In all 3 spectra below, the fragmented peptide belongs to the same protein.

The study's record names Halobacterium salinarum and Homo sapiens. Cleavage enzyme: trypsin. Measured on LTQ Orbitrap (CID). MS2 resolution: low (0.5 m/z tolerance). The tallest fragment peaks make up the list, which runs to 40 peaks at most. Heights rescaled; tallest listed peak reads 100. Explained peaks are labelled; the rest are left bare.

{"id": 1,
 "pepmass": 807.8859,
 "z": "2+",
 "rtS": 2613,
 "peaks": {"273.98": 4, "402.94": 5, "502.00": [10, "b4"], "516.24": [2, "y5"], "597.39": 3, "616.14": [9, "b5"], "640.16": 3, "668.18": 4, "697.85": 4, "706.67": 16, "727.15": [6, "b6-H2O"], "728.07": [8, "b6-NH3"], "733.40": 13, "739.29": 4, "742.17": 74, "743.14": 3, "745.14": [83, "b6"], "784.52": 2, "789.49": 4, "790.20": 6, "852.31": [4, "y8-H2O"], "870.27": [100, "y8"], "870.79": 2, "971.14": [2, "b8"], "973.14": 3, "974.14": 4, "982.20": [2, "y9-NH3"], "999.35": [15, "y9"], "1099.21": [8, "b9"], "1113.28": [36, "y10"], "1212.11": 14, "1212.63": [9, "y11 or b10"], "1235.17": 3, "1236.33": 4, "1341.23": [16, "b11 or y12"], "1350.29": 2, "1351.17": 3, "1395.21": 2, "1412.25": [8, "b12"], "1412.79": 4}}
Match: SWEVNEPEQLEAAL
Match confidence: very strong, 99%
Runners-up: none in contention

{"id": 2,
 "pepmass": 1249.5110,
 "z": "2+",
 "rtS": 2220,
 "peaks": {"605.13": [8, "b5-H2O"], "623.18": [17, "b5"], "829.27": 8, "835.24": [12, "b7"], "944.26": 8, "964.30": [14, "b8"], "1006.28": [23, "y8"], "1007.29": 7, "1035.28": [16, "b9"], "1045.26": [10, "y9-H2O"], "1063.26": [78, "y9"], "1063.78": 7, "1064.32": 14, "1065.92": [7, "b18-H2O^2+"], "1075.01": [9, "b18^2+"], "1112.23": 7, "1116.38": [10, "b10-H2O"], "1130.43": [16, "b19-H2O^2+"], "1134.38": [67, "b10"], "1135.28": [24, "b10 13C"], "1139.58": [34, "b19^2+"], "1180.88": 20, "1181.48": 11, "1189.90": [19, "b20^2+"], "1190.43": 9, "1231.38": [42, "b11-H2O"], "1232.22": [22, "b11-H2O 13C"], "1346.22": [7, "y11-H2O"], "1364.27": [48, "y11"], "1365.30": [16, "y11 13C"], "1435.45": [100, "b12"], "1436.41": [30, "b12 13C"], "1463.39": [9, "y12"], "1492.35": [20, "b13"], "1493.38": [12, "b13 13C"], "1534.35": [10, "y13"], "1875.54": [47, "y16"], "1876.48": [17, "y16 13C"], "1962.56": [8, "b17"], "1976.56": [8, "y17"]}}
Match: KDDYTPDEAVDWGPEDEWETT
Match confidence: very strong, 99%
Runners-up: none in contention

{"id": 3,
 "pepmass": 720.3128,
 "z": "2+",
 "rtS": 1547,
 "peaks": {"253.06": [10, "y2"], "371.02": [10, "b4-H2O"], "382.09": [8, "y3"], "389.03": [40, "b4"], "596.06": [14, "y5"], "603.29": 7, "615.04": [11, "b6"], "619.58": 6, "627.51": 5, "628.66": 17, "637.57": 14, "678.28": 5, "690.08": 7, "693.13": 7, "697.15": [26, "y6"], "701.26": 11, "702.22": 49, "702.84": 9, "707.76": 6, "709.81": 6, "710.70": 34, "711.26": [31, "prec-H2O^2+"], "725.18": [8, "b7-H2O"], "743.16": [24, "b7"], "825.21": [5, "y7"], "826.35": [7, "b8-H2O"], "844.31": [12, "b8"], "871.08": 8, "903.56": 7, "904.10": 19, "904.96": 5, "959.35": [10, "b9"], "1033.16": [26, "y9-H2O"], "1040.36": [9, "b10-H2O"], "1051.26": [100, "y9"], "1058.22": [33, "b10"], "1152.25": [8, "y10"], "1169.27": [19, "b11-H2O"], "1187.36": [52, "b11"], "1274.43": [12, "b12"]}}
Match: TDATPEQTDVESF
Match confidence: very strong, 99%
Runners-up: none in contention

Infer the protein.
Catalase-peroxidase (katG, O73955, Halobacterium salinarum).

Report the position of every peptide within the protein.
KDDYTPDEAVDWGPEDEWETT (163-183), SWEVNEPEQLEAAL (484-497), TDATPEQTDVESF (551-563).

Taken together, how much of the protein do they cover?
Coverage: 48 of 720 residues, 7%.